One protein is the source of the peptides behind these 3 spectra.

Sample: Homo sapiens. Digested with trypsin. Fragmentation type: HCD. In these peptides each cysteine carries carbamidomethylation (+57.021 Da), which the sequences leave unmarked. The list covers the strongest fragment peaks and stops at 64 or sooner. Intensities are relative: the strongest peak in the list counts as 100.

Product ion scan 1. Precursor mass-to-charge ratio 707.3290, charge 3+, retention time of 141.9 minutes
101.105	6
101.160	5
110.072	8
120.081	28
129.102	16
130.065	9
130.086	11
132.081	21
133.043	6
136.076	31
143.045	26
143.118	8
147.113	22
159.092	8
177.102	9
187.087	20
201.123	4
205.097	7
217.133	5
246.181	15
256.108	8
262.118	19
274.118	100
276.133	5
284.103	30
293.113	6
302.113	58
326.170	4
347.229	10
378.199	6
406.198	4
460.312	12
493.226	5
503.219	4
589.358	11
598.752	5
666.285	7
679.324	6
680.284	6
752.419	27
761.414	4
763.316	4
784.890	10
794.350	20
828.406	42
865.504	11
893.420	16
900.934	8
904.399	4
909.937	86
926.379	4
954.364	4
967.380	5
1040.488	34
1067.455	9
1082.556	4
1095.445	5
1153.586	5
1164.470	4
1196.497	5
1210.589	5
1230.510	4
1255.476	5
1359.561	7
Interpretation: DWYSGRSDAGCLYELTVK (0.99)
Fragment assignments:
y1: 147.113
y2: 246.181
y3: 347.229
y4: 460.312
y5: 589.358
y6: 752.419
y7: 865.504
y9: 1082.556
y10: 1153.586
y14²⁺: 784.890
y15²⁺: 828.406
y16²⁺: 909.937
b2: 302.113
b10: 1095.445
b11: 1255.476
y1-H2O: 129.102
y1-NH3: 130.086
y16-H2O²⁺: 900.934
b2-H2O: 284.103
a2: 274.118
a10: 1067.455
TV internal: 201.123
YE internal: 293.113
LYE internal: 406.198
Imm-C(cam): 133.043
Imm-Y: 136.076
Imm-W: 159.092

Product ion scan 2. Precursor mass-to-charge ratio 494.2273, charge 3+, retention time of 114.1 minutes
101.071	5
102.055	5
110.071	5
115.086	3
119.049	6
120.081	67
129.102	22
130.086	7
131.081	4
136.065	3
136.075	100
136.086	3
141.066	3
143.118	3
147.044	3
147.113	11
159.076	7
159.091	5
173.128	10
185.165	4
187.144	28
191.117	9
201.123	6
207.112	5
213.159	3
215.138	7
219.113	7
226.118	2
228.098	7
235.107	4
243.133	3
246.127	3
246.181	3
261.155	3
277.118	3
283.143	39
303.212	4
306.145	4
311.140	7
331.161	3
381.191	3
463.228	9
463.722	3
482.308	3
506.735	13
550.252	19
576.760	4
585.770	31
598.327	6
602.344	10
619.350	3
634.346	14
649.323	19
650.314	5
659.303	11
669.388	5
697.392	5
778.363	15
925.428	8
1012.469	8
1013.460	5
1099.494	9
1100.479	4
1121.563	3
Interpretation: YFASSFEWCRK (0.99)
Fragment assignments:
y1: 147.113
y2: 303.212
y4: 649.323
y5: 778.363
y6: 925.428
y6²⁺: 463.228
y7: 1012.469
y7²⁺: 506.735
y8: 1099.494
y8²⁺: 550.252
y9²⁺: 585.770
y10²⁺: 659.303
b2: 311.140
y1-H2O: 129.102
y1-NH3: 130.086
y9-H2O²⁺: 576.760
a2: 283.143
AS-CO internal: 131.081
AS-H2O internal: 141.066
AS internal: 159.076
FA-CO internal: 191.117
SF-CO internal: 207.112
FA internal: 219.113
SF internal: 235.107
FE internal: 277.118
FAS internal: 306.145
Imm-E: 102.055
Imm-F: 120.081
Imm-Y: 136.075
Imm-W: 159.091

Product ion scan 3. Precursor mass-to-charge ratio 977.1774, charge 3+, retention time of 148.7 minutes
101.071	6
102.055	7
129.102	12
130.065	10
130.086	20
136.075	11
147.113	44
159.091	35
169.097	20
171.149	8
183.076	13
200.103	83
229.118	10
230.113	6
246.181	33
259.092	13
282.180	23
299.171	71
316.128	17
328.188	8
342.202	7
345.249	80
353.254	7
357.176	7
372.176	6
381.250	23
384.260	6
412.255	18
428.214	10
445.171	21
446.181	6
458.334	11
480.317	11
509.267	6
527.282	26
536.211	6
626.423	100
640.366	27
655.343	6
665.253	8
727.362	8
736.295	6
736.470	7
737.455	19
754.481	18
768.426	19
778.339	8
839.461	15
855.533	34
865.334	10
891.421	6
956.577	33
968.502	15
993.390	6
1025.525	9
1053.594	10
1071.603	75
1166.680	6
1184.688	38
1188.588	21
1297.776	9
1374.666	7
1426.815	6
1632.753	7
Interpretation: AQVIDLQAEGYWEELLDTTQPAIVVK (0.99)
Fragment assignments:
y1: 147.113
y2: 246.181
y3: 345.249
y4: 458.334
y6: 626.423
y7: 754.481
y8: 855.533
y9: 956.577
y10: 1071.603
y11: 1184.688
y12: 1297.776
y13: 1426.815
b2: 200.103
b3: 299.171
b4: 412.255
b5: 527.282
b6: 640.366
b7: 768.426
b8: 839.461
b9: 968.502
b10: 1025.525
b11: 1188.588
b12: 1374.666
b14: 1632.753
y1-H2O: 129.102
y1-NH3: 130.086
y7-NH3: 737.455
y10-H2O: 1053.594
y11-H2O: 1166.680
b2-NH3: 183.076
b5-H2O: 509.267
a4: 384.260
PA internal: 169.097
ID internal: 229.118
TQ internal: 230.113
EE internal: 259.092
PAI internal: 282.180
WE internal: 316.128
VID internal: 328.188
IDL internal: 342.202
DLQ internal: 357.176
EEL internal: 372.176
PAIV internal: 381.250
DLQA internal: 428.214
WEE internal: 445.171
PAIVV internal: 480.317
EGYW internal: 536.211
Imm-Q: 101.071
Imm-E: 102.055
Imm-Y: 136.075
Imm-W: 159.091

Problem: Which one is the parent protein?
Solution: F-box only protein 2 (FBXO2, Q9UK22).

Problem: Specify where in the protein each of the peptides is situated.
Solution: YFASSFEWCRK (168-178), AQVIDLQAEGYWEELLDTTQPAIVVK (179-204), DWYSGRSDAGCLYELTVK (205-222).

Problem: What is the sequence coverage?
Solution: The peptides cover 55 of the 296 residues, i.e. 19%.